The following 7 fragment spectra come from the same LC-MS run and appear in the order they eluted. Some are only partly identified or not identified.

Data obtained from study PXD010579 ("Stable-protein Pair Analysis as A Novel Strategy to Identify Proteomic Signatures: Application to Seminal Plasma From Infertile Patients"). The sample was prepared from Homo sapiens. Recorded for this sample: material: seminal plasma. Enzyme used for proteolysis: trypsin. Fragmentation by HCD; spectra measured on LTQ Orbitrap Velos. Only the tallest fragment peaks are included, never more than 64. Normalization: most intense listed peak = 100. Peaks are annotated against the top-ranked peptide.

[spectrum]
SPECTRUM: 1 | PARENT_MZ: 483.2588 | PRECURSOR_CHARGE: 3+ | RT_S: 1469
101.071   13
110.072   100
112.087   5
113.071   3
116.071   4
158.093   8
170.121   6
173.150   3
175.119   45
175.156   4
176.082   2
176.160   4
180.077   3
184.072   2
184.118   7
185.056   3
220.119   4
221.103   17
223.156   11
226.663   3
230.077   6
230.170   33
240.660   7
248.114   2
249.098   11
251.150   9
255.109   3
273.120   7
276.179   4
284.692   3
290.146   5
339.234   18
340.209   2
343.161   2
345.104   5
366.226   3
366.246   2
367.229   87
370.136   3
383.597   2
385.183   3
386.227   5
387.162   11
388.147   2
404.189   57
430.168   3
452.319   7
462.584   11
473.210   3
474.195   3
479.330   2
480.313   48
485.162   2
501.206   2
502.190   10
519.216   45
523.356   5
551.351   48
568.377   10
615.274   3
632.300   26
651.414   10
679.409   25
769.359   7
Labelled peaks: 175.119 y1, 290.146 y2, 404.189 y3, 519.216 y4, 632.300 y5, 769.359 y6, 385.183 y6 2+, 367.229 b1, 184.118 b1 2+, 480.313 b2, 240.660 b2 2+, 551.351 b3, 276.179 b3 2+, 679.409 b4, 340.209 b4 2+, 158.093 y1-NH3, 273.120 y2-NH3, 387.162 y3-NH3, 501.206 y4-H2O, 502.190 y4-NH3, 615.274 y5-NH3, 339.234 a1, 452.319 a2, 523.356 a3, 651.414 a4, 223.156 int HL-CO, 230.077 int N[Deamidated]N, 251.150 int HL, 343.161 int LN[Deamidated]N, 345.104 int N[Deamidated]ND, 101.071 Imm-Q, 110.072 Imm-H, 112.087 Imm-R-NH3, 230.170 cleaved tag
Candidate: [TMT6plex]-HLAQHLN[Deamidated]NDR
P(correct): 98%
Elemental formula: C58[13C]4H99N20[15N]O19; Mass error: +1.0 ppm; Stretches of unproven order: none

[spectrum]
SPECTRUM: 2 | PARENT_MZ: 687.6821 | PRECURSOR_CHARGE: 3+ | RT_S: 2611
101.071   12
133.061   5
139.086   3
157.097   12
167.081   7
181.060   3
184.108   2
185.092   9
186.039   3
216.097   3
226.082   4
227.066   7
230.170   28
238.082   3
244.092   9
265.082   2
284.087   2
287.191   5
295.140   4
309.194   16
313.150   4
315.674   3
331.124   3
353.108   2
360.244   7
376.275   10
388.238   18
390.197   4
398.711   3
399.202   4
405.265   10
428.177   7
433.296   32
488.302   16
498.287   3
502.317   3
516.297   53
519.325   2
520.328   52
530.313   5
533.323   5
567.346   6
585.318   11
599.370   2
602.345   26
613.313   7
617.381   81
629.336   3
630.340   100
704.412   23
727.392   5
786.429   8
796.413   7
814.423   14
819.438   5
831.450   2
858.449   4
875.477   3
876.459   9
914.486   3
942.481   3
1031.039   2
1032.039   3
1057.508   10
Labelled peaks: 376.275 y1, 433.296 y2, 520.328 y3, 617.381 y4, 309.194 y4 2+, 704.412 y5, 819.438 y6, 876.459 y7, 287.191 b1, 388.238 b2, 516.297 b3, 630.340 b4, 727.392 b5, 814.423 b6, 942.481 b7, 1057.508 b8, 502.317 y3-H2O, 599.370 y4-H2O, 858.449 y7-H2O, 498.287 b3-H2O, 613.313 b4-NH3, 796.413 b6-H2O, 360.244 a2, 488.302 a3, 602.345 a4, 786.429 a6, 914.486 a7, 157.097 int PS-CO, 167.081 int PS-H2O, 185.092 int PS, 216.097 int SQ, 244.092 int QD, 295.140 int PSQ-H2O, 313.150 int PSQ, 331.124 int SQD, 428.177 int PSQD, 101.071 Imm-Q, 230.170 cleaved tag
Candidate: [TMT6plex]-GTQNPSQDQGN[Deamidated]SPSGK[TMT6plex]
P(correct): 98%
Elemental formula: C78[13C]8H139N23[15N]2O33; Mass error: +3.3 ppm; Stretches of unproven order: none

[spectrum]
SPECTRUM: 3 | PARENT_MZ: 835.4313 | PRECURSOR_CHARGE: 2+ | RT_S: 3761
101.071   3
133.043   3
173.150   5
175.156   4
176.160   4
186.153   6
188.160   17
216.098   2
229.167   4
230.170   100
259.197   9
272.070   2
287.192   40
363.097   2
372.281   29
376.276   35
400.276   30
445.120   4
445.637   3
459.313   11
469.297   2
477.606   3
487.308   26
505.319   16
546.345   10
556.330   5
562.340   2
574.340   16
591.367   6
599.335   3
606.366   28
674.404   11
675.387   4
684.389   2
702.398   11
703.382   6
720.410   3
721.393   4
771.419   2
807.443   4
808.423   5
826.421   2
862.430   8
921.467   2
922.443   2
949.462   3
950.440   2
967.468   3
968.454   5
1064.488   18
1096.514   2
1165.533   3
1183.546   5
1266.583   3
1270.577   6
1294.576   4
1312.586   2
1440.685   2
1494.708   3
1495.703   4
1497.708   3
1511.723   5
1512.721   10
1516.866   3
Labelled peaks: 376.276 y1, 505.319 y2, 606.366 y3, 721.393 y4, 808.423 y5, 968.454 y6, 1096.514 y7, 1183.546 y8, 1270.577 y9, 287.192 b1, 400.276 b2, 487.308 b3, 574.340 b4, 702.398 b5, 862.430 b6, 949.462 b7, 1064.488 b8, 1165.533 b9, 1294.576 b10, 703.382 y4-H2O, 950.440 y6-H2O, 469.297 b3-H2O, 556.330 b4-H2O, 684.389 b5-H2O, 259.197 a1, 372.281 a2, 459.313 a3, 546.345 a4, 674.404 a5, 921.467 a7, 1266.583 a10, 826.421 p-H2O 2+, 216.098 int SQ, 363.097 int C[Carbamidomethyl]SN[Deamidated], 101.071 Imm-Q, 133.043 Imm-C(cam), 230.170 cleaved tag
Candidate: [TMT6plex]-GLSSQC[Carbamidomethyl]SN[Deamidated]TEK[TMT6plex]
P(correct): 99%
Elemental formula: C62[13C]8H118N16[15N]2O26S; Mass error: +5.1 ppm; Stretches of unproven order: none

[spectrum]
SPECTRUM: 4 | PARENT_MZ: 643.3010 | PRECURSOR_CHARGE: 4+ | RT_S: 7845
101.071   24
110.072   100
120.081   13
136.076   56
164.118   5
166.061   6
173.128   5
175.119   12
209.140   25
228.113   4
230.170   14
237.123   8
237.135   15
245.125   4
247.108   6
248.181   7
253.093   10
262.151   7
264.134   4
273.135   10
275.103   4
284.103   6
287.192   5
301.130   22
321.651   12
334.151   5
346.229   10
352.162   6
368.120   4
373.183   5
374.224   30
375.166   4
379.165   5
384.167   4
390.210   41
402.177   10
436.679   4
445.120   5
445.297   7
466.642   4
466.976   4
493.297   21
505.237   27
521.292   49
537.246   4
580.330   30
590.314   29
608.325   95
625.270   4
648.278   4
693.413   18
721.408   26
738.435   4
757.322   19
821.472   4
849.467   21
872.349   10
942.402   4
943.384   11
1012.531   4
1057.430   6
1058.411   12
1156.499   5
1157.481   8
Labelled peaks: 175.119 y1, 262.151 y2, 390.210 y3, 505.237 y4, 321.651 y5 2+, 757.322 y6, 379.165 y6 2+, 872.349 y7, 436.679 y7 2+, 943.384 y8, 1058.411 y9, 1157.481 y10, 287.192 b1, 374.224 b2, 521.292 b3, 608.325 b4, 721.408 b5, 849.467 b6, 1012.531 b7, 245.125 y2-NH3, 373.183 y3-NH3, 625.270 y5-NH3, 590.314 b4-H2O, 346.229 a2, 493.297 a3, 580.330 a4, 693.413 a5, 821.472 a6, 209.140 int HV-CO, 237.135 int HV, 253.093 int DH, 273.135 int YH-CO, 301.130 int YH, 352.162 int HVD, 368.120 int N[Deamidated]DH, 384.167 int TYH-H2O, 402.177 int TYH, 101.071 Imm-Q, 110.072 Imm-H, 120.081 Imm-F, 136.076 Imm-Y, 230.170 cleaved tag
Candidate: [TMT6plex]-GSFSIQYTYHVDAN[Deamidated]DHDQSR
P(correct): 99%
Elemental formula: C108[13C]4H161N30[15N]O39; Mass error: +3.0 ppm; Stretches of unproven order: T8-H10

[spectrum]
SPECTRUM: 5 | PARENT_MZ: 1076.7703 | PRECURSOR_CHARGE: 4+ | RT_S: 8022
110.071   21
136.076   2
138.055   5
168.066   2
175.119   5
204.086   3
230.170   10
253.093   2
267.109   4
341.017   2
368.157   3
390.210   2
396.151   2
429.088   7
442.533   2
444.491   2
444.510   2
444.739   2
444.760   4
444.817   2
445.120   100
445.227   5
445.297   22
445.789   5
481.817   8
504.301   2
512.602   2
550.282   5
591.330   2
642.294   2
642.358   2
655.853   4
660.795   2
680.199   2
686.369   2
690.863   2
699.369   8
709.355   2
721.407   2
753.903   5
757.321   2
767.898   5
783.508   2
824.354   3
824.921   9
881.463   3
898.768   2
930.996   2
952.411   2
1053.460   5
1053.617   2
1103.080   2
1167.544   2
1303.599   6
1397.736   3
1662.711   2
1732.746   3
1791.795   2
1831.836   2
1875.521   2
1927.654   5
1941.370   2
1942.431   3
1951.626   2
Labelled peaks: 175.119 y1, 824.354 y6, 952.411 y7, 1053.460 y8, 1303.599 y10, 1732.746 y14, 1831.836 y15, 504.301 b4 2+, 591.330 b6 2+, 655.853 b7 2+, 1397.736 b8, 699.369 b8 2+, 767.898 b9 2+, 824.921 b10 2+, 550.282 b10 3+, 881.463 b11 2+, 930.996 b12 2+, 368.157 int TEH, 396.151 int EHE, 110.071 Imm-H, 136.076 Imm-Y, 230.170 cleaved tag
Candidate: [TMT6plex]-YK[TMT6plex]QESSESHNIVITEHEVAQDDHLTQQYNEDR picked at isotope +3
P(correct): 50%
Next best: [TMT6plex]-YK[TMT6plex]QESSESHNIVITEHEVAQ[Deamidated]DDHLTQQYNEDR picked at isotope +2 40%
Either deamidation, or the instrument picked a heavier isotope.

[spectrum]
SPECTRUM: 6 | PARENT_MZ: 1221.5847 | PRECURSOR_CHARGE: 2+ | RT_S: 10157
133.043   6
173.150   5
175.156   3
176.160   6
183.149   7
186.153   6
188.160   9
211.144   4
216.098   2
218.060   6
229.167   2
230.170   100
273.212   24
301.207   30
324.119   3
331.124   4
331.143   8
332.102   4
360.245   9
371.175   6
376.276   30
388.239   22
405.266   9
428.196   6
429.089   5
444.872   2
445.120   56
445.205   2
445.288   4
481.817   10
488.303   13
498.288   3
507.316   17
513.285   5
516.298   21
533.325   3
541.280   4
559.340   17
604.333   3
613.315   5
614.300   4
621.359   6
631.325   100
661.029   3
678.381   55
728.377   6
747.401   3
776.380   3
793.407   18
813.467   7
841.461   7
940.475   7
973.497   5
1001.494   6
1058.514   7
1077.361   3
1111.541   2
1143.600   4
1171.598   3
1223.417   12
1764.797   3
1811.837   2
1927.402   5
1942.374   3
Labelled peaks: 376.276 y1, 507.316 y2, 621.359 y3, 678.381 y4, 793.407 y5, 940.475 y6, 1111.541 y8, 1811.837 y14, 301.207 b1, 388.239 b2, 516.298 b3, 631.325 b4, 728.377 b5, 841.461 b6, 1001.494 b7, 1058.514 b8, 1171.598 b9, 1764.797 b14, 604.333 y3-NH3, 776.380 y5-NH3, 498.288 b3-H2O, 613.315 b4-H2O, 614.300 b4-NH3, 273.212 a1, 360.245 a2, 488.303 a3, 813.467 a6, 973.497 a7, 1143.600 a9, 183.149 int PL-CO, 211.144 int PL, 216.098 int SQ, 218.060 int C[Carbamidomethyl]G, 331.124 int SQD, 331.143 int LC[Carbamidomethyl]G, 332.102 int C[Carbamidomethyl]GN, 371.175 int PLC[Carbamidomethyl], 428.196 int PLC[Carbamidomethyl]G, 541.280 int PLC[Carbamidomethyl]GL, 133.043 Imm-C(cam), 230.170 cleaved tag
Candidate: [TMT6plex]-ASQDPLC[Carbamidomethyl]GLC[Carbamidomethyl]GNFN[Deamidated]GNMK[TMT6plex]
P(correct): 99%
Elemental formula: C96[13C]8H166N26[15N]2O33S3; Mass error: +0.2 ppm; Stretches of unproven order: G11-N12

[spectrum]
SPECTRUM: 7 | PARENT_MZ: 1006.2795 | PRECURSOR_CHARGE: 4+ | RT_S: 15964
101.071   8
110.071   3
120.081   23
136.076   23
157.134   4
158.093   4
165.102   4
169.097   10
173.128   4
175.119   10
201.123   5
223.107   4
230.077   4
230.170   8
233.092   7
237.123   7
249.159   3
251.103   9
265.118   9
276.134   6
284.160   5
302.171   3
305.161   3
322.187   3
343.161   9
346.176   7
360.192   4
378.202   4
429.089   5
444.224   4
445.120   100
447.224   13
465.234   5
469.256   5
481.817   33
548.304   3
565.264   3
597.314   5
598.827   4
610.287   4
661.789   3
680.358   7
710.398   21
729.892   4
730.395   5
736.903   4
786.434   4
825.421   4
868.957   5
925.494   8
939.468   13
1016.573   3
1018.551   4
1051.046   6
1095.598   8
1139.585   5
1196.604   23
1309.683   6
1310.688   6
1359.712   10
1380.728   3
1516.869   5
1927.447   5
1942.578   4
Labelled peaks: 175.119 y1, 322.187 y2, 469.256 y3, 597.314 y4, 710.398 y5, 825.421 y6, 939.468 y7, 1139.585 y9, 1196.604 y10, 1309.683 y11, 1380.728 y12, 251.103 b2, 465.234 b4, 158.093 y1-NH3, 305.161 y2-NH3, 233.092 b2-H2O, 346.176 b3-H2O, 447.224 b4-H2O, 610.287 b5-H2O, 223.107 a2, 284.160 int SLT-H2O, 302.171 int SLT, 343.161 int LND, 360.192 int LTY-H2O, 378.202 int LTY, 444.224 int PAFQ, 101.071 Imm-Q, 110.071 Imm-H, 120.081 Imm-F, 136.076 Imm-Y, 230.170 cleaved tag, 1310.688 y11 M+1
Candidate: YSLTYIYTGLSK[TMT6plex]HVEDVPAFQALGSLNDLQFFR
P(correct): 90%
Elemental formula: C185[13C]4H282N43[15N]O53; Mass error: +1.5 ppm; Stretches of unproven order: Y1-S2, L3-T4, Y5-Q21, S25-L26